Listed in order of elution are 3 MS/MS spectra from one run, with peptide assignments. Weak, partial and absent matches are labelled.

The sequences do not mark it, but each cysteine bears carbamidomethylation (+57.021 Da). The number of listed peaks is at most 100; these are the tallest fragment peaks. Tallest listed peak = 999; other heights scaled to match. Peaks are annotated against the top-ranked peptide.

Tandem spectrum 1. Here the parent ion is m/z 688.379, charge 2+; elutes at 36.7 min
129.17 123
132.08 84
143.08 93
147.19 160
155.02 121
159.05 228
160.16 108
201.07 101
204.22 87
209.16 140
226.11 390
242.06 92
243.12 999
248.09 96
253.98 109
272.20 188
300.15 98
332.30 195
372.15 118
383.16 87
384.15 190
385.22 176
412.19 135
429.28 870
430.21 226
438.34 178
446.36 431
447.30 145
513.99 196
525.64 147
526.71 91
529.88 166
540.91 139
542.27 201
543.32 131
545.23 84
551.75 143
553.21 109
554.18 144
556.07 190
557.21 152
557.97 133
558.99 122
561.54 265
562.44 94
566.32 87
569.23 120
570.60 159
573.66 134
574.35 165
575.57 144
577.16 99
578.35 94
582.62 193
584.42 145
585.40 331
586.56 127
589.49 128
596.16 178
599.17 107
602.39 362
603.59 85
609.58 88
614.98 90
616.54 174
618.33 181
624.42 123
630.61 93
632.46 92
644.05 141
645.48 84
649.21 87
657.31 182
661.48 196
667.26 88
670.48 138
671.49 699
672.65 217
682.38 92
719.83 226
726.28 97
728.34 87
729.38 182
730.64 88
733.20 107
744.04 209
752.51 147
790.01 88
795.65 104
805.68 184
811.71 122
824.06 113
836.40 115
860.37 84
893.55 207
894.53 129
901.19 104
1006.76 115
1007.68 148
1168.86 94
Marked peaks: none
Hits: unidentified
Measured neutral mass: 1374.743 Da

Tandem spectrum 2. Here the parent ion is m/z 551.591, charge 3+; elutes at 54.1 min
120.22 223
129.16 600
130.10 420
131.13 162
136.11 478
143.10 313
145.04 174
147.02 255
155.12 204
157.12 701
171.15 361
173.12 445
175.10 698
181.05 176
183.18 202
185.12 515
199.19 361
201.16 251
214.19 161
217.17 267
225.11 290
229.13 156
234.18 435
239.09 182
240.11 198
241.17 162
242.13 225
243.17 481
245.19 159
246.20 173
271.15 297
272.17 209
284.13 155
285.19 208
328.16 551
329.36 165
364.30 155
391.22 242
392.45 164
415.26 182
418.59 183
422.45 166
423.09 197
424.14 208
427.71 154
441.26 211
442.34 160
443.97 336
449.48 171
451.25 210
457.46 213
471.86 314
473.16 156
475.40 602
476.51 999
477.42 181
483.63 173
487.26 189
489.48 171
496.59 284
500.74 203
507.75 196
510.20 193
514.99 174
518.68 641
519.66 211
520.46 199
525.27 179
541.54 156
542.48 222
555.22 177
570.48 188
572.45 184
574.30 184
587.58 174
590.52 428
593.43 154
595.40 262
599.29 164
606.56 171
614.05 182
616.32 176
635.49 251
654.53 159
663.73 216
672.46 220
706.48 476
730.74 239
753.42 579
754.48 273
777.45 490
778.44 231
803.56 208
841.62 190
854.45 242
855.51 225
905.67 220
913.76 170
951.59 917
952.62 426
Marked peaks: none
Hits: not identified
Measured neutral mass: 1651.751 Da

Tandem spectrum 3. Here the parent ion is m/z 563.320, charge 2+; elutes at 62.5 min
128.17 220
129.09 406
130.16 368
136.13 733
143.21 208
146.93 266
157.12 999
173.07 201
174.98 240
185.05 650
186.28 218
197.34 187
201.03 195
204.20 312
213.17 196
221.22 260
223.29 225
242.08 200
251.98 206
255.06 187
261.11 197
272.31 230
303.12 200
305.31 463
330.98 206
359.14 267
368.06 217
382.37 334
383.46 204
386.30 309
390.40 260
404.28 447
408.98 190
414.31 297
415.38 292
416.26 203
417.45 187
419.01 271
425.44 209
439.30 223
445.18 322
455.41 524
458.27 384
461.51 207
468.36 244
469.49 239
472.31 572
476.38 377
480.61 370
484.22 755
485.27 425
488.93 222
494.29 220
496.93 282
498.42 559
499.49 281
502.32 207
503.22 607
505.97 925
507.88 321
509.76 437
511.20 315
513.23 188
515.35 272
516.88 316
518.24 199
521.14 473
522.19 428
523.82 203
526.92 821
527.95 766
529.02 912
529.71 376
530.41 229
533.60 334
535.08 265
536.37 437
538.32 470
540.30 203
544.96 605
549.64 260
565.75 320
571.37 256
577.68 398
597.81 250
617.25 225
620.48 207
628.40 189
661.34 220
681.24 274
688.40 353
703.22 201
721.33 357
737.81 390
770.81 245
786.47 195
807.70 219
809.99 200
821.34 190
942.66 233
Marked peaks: 129.09 y1-H2O | 136.13 imm(Y) | 146.93 y1 | 157.12 a2 | 185.05 b2 | 204.20 y2 | 242.08 b3 | 305.31 y3 | 404.28 y4 | 503.22 y5 | 721.33 y7 | 821.34 b8
Hits:
1. ALGYFAVVTGK | 0.98
Modified residues: none
Calculated monoisotopic mass: 1124.6230 Da
Source protein: Dynamin-like GTPase OPA1, mitochondrial (OPA1, O60313)
Species: Homo sapiens
Measured neutral mass: 1124.625 Da

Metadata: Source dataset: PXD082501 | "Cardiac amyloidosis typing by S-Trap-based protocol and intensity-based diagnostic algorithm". Taxon: Homo sapiens. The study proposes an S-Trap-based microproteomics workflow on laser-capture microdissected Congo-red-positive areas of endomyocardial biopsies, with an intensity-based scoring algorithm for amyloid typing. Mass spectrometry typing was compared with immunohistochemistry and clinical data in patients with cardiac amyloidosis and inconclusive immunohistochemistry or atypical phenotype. Sample details: material: endomyocardial biopsy, amyloid-rich microdissected area; clinical group: cardiac amyloidosis; extract: S-Trap tryptic digest. The sample was digested using trypsin. Spectra were recorded on Orbitrap Fusion using HCD fragmentation. Fragments were measured at unit resolution, so match them within 0.5 m/z.